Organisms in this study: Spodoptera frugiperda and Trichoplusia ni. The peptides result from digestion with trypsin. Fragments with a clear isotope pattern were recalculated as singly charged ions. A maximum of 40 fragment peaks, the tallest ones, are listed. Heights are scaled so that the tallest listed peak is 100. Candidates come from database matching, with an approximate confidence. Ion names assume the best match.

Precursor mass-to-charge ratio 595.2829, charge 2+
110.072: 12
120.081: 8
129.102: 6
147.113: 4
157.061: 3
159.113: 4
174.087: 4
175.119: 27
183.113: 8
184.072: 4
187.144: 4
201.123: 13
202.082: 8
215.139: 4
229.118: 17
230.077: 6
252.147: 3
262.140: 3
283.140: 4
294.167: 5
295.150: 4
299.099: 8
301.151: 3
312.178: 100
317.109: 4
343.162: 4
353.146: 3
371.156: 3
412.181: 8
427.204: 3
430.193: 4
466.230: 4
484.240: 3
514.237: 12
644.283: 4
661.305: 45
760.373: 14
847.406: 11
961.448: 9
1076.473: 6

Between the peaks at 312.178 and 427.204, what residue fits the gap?
Observed 115.026, residue mass 115.027, matched to aspartate (D).

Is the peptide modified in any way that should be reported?
No, none to report.

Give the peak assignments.
175.12 -> y1+ +R, 312.18 -> y2+ +H, 427.20 -> y3+ +D, 514.24 -> y4+ +S, 661.31 -> y5+ +F, 760.37 -> y6+ +V, 847.41 -> y7+ +S, 961.45 -> y8+ +N, 1076.47 -> y9+ +D, 229.12 -> b2+ +LD, 343.16 -> b3+ +N, 430.19 -> b4+ +S, 294.17 -> y2-H2O+, 295.15 -> y2-NH3+, 644.28 -> y5-NH3+, 412.18 -> b4-H2O+, 201.12 -> a2+, 174.09 -> int. NS-CO, 184.07 -> int. NS-H2O, 202.08 -> int. NS, 230.08 -> int. DN, 283.14 -> int. NSV-H2O, 299.10 -> int. DNS-H2O, 301.15 -> int. NSV, 317.11 -> int. DNS, 110.07 -> imm(H), 120.08 -> imm(F)

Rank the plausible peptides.
LDNSVFSDHR
How sure: confident

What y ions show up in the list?
y1, y2, y3, y4, y5, y6, y7, y8 and y9.

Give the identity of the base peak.
The peak at m/z 312.178 belongs to y2+, i.e. the last 2 residues (HR), charge 1+.

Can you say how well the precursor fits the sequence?
Error in ppm: -0.9 (calculated m/z 595.2835).

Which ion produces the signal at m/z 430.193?
Ion b4+ is the peak at m/z 430.193: the first 4 residues (LDNS), charge 1+.